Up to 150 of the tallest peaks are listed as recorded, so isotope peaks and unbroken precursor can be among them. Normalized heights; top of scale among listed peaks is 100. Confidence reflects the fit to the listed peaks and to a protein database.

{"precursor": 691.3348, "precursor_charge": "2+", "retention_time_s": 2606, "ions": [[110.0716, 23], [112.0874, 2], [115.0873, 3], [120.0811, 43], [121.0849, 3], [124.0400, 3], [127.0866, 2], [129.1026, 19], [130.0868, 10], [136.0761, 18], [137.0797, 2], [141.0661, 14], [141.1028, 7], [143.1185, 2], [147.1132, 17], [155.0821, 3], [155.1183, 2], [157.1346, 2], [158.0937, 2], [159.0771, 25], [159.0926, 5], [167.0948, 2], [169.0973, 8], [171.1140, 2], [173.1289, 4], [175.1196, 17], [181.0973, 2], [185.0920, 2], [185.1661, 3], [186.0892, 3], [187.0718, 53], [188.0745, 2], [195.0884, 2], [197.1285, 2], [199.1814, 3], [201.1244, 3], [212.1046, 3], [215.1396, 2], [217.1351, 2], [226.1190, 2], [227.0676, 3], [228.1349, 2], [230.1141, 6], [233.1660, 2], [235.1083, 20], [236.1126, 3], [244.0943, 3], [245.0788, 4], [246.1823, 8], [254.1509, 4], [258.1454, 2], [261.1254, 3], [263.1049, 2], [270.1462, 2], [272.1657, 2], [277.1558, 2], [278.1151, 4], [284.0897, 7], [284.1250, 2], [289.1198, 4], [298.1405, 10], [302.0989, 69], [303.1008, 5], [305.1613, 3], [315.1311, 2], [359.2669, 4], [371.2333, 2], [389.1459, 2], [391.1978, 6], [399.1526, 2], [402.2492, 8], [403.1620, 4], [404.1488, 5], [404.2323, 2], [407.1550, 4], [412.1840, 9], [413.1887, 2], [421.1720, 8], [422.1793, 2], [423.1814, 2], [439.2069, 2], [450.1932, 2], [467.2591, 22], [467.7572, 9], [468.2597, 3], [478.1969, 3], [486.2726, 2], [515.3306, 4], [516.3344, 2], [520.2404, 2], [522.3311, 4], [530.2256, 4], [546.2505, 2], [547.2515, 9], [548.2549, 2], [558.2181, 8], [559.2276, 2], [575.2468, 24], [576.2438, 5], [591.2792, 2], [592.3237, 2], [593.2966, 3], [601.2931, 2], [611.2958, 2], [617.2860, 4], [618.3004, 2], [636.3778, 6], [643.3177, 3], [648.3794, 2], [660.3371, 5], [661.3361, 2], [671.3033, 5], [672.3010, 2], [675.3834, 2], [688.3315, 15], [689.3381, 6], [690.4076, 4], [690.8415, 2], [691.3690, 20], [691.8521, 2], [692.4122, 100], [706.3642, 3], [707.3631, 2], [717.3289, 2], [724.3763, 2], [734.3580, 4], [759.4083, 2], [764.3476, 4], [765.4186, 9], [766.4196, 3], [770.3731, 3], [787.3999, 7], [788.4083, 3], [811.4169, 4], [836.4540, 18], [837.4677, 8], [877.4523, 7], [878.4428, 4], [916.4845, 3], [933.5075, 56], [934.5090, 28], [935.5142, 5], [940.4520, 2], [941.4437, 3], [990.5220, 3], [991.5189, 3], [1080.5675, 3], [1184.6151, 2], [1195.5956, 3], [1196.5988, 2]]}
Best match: GEDFPAENYIVK
Confidence: 99%
Not ruled out: none found
Theoretical neutral mass: 1380.6561 Da | Precursor error: -0.8 ppm | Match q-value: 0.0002 | Order not shown by the fragments: G1-E2
Peak annotations:
- 147.1132: y1
- 246.1823: y2
- 359.2669: y3
- 522.3311: y4
- 636.3778: y5
- 765.4186: y6
- 836.4540: y7
- 933.5075: y8
- 467.2591: y8 2+
- 1080.5675: y9
- 1195.5956: y10
- 187.0718: b2
- 302.0989: b3
- 129.1026: y1-H2O
- 130.0868: y1-NH3
- 916.4845: y8-NH3
- 284.0897: b3-H2O
- 159.0771: a2
- 141.1028: internal PA-CO
- 169.0973: internal PA
- 227.0676: internal ED-H2O
- 235.1083: internal DF-CO
- 244.0943: internal EN
- 245.0788: internal ED
- 263.1049: internal DF
- 277.1558: internal YI
- 278.1151: internal NY
- 298.1405: internal PAE
- 315.1311: internal AEN
- 389.1459: internal ENY-H2O
- 391.1978: internal NYI
- 407.1550: internal ENY
- 412.1840: internal PAEN
- 478.1969: internal AENY
- 520.2404: internal ENYI
- 575.2468: internal PAENY
- 688.3315: internal PAENYI
- 120.0811: immonium F
- 136.0761: immonium Y
- 121.0849: immonium F isotope
- 137.0797: immonium Y isotope
- 188.0745: b2 isotope
- 236.1126: internal DF-CO isotope
- 303.1008: b3 isotope
- 413.1887: internal PAEN isotope
- 467.7572: y8 2+ isotope
- 468.2597: y8 2+ 2nd isotope
- 689.3381: internal PAENYI isotope
- 766.4196: y6 isotope
- 934.5090: y8 isotope
- 935.5142: y8 2nd isotope
- 1196.5988: y10 isotope

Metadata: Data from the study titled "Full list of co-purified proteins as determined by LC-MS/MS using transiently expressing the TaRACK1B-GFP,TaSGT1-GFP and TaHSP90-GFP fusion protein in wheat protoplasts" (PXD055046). Species: Triticum aestivum. Sample conditions: material: protoplasts; genotype: transient expression of TaSGT1-GFP; treatment: bait TaSGT1-GFP; time: 16 h after transfection; extract: immunoprecipitation eluate. Digestion of the proteins employed trypsin. Ions fragmented via HCD.